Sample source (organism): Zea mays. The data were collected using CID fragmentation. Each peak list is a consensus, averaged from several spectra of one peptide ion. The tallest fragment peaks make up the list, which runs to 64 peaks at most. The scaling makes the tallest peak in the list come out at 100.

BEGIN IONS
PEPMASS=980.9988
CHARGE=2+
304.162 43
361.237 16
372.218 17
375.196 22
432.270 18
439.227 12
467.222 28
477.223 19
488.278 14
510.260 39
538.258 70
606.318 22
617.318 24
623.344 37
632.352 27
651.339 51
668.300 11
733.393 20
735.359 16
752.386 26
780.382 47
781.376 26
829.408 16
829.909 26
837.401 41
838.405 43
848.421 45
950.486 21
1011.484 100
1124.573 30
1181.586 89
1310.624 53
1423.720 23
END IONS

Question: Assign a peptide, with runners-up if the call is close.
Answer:
- GFVYALEGIYDTEAALTK [99%]

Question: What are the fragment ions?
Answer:
b3 304.162
y3 361.237
y4 432.270
a4 439.227
b4 467.222
internal-YALE 477.223
a5 510.260
b5 538.258
a6 623.344
y6 632.352
b6 651.339
y7 733.393
a7 752.386
b7 780.382
b7+i 781.376
y15^2 829.408
y15^2+i 829.909
b8 837.401
b8+i 838.405
y8 848.421
b9 950.486
y9 1011.484
y10 1124.573
y11 1181.586
y12 1310.624
y13 1423.720

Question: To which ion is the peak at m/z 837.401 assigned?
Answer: m/z 837.401 is identified as b8, representing the first 8 residues (GFVYALEG), charge 1+.

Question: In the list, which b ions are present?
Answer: b3, b4, b5, b6, b7, b8 and b9.

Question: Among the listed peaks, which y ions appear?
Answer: y3, y4, y6, y7, y8, y9, y10, y11, y12, y13 and y15.

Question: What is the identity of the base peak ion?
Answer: That's y9 at m/z 1011.484, in other words the last 9 residues (YDTEAALTK), charge 1+.